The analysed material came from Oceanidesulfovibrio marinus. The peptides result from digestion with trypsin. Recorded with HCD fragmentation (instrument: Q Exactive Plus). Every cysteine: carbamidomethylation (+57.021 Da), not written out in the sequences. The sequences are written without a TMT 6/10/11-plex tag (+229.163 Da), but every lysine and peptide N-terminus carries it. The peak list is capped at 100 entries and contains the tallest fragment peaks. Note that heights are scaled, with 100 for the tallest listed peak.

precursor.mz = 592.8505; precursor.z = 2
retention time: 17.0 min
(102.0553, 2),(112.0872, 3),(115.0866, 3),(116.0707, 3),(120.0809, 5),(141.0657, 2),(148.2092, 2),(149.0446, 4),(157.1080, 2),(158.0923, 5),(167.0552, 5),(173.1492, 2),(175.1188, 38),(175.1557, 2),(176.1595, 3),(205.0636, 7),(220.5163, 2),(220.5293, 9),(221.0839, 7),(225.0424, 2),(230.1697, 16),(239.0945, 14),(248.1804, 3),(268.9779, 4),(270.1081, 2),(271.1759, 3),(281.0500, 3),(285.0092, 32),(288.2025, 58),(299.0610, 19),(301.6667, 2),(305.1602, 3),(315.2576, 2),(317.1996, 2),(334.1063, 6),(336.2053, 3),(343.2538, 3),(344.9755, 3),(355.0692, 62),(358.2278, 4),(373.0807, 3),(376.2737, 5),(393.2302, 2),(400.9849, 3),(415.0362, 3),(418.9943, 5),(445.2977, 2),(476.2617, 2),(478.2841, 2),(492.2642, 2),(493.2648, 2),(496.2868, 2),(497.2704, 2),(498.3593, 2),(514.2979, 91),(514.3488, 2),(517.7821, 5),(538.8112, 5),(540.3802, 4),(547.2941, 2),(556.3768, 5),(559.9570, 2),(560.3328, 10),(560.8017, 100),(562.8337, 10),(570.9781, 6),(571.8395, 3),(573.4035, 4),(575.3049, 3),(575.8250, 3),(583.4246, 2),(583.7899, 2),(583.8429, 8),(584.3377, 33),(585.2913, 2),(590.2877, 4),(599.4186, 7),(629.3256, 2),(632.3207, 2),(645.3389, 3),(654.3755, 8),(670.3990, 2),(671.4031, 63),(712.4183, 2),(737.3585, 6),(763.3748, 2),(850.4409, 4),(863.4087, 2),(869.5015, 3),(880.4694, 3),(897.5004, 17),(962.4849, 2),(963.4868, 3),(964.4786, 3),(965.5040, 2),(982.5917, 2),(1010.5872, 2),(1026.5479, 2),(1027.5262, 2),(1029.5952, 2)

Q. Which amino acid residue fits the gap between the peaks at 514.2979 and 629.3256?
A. The separation is 115.0277, consistent with aspartate (D) at residue mass 115.0269.

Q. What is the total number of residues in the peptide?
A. 8 amino acid residues.

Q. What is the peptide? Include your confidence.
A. LGRDPELR (high, 90%)

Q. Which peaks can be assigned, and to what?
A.
- 175.1188: y1 +R
- 288.2025: y2 +L
- 514.2979: y4 +PE
- 629.3256: y5 +D
- 343.2538: b1 +L
- 556.3768: b3 +GR
- 671.4031: b4 +D
- 336.2053: b4 2+
- 897.5004: b6 +PE
- 1010.5872: b7 +L
- 157.1080: y1-H2O
- 158.0923: y1-NH3
- 271.1759: y2-NH3
- 496.2868: y4-H2O
- 497.2704: y4-NH3
- 654.3755: b4-NH3
- 880.4694: b6-NH3
- 315.2576: a1
- 869.5015: a6
- 982.5917: a7
- 583.8429: precursor-H2O 2+
- 584.3377: precursor-NH3 2+
- 102.0553: imm. E
- 112.0872: imm. R-NH3
- 230.1697: whole tag

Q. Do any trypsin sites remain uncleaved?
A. Cleavage was missed after R3, for a total of 1.